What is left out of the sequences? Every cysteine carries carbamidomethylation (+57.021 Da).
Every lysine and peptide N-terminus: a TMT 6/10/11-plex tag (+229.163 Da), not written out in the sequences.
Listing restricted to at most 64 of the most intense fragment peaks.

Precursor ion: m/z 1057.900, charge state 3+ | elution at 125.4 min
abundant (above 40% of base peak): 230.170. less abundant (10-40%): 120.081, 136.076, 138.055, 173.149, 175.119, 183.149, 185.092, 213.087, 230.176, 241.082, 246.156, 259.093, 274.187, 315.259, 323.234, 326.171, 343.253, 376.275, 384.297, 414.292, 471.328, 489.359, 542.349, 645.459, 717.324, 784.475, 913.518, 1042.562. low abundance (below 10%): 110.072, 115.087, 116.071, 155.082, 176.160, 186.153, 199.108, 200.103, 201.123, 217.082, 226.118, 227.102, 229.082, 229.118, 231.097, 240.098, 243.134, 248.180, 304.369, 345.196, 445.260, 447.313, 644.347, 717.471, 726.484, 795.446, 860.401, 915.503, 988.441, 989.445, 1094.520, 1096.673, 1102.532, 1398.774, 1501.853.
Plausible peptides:
1. IAQLEEELEEEQGNTELINDRLK (probable)
PTMs: only the fixed ones
Molecular formula: C130[13C]8H229N33[15N]2O49
Bond coverage: 10 of 22
Protein: Myosin-9 (MYH9, P35579)
Organism: Homo sapiens
Measured neutral mass: 3170.678 Da
Explained peaks: 376.275 is y1, 489.359 is y2, 645.459 is y3, 323.234 is y3²⁺, 1501.853 is y11, 343.253 is b1, 414.292 is b2, 542.349 is b3, 784.475 is b5, 913.518 is b6, 1042.562 is b7, 315.259 is a1, 230.170 is tag ion

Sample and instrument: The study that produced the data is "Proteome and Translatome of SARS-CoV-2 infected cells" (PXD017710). The specimen is from Homo sapiens. Sample details: run type: fraction series; material: cells; fraction: 2. Digestion of the proteins employed trypsin. Instrument: Q Exactive HF (fragmentation by HCD).